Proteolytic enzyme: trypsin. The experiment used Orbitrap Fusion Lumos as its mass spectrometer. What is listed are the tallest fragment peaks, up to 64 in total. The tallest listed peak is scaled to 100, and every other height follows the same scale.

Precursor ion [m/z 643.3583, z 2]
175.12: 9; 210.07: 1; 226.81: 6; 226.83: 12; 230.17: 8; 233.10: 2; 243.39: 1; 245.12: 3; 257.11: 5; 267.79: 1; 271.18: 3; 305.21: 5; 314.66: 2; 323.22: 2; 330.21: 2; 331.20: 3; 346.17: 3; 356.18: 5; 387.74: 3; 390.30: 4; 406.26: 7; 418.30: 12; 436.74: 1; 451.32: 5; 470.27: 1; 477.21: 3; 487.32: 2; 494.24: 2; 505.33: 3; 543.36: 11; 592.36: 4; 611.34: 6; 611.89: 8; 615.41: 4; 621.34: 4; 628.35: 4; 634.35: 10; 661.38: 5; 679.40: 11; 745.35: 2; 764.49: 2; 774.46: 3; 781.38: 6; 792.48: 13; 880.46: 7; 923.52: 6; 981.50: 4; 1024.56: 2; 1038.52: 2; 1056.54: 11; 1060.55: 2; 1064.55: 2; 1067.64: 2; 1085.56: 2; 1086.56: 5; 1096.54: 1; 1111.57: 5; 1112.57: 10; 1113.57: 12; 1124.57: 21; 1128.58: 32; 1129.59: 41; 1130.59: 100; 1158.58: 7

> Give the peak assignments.
175.12 y1; 494.24 y4; 781.38 y7; 880.46 y8; 406.26 b1; 505.33 b2; 592.36 b3; 679.40 b4; 792.48 b5; 923.52 b6; 1024.56 b7; 245.12 y2-NH3; 346.17 y3-NH3; 477.21 y4-NH3; 487.32 b2-H2O; 661.38 b4-H2O; 774.46 b5-H2O; 764.49 a5; 634.35 p-H2O++; 305.21 tag ion

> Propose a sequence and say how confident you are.
(tmtpro)-TVSSIMTSR - 0.99

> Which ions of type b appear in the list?
b1, b2, b3, b4, b5, b6 and b7.